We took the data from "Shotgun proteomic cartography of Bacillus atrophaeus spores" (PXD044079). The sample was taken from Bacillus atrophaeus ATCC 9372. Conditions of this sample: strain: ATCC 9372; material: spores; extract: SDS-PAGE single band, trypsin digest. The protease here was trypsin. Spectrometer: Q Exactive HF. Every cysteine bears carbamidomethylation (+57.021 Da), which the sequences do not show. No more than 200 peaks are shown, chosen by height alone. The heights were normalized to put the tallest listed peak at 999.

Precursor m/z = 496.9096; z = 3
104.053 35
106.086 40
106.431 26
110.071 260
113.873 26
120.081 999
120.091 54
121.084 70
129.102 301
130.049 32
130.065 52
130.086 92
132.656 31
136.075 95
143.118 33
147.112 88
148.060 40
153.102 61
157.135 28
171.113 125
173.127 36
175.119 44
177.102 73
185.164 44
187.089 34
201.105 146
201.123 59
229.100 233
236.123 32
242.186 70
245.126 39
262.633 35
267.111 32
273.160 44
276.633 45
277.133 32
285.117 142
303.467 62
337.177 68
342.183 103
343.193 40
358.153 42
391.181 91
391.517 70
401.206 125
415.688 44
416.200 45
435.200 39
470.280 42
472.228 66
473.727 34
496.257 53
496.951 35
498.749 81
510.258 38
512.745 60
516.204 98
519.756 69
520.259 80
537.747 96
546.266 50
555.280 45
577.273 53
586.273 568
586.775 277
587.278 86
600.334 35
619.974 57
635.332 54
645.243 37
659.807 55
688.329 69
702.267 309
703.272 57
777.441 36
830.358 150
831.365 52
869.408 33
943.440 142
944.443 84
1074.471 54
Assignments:
* 148.060 = y1
* 285.117 = y2
* 516.204 = y5
* 645.243 = y6
* 702.267 = y7
* 830.358 = y8
* 415.688 = y8++
* 943.440 = y9
* 472.228 = y9++
* 1074.471 = y10
* 537.747 = y10++
* 586.273 = y11++
* 391.181 = y11+++
* 659.807 = y12++
* 688.329 = y13++
* 171.113 = b2
* 546.266 = b5
* 130.049 = y1-H2O
* 267.111 = y2-H2O
* 577.273 = y11-H2O++
* 153.102 = b2-H2O
* 143.118 = a2
* 201.105 = internal PM-CO
* 229.100 = internal PM
* 242.186 = internal LK
* 245.126 = internal FP
* 342.183 = internal PML
* 470.280 = internal PMLK
* 104.053 = imm. M
* 110.071 = imm. H
* 120.081 = imm. F
* 121.084 = imm. F isotope
* 391.517 = y11+++ isotope
* 586.775 = y11++ isotope
* 587.278 = y11++ 2nd isotope
* 703.272 = y7 isotope
* 831.365 = y8 isotope
* 944.443 = y9 isotope
Sequence: LGFPMLKGEGSSHE
Probability: 99%
Matched intensity: 67%; Cleavages seen: 11 of 13; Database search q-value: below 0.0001; Protein match: Glycine--tRNA ligase alpha subunit (glyQ, A0ABM5LYU9); Organism: Bacillus atrophaeus; Precursor neutral mass: 1487.707 Da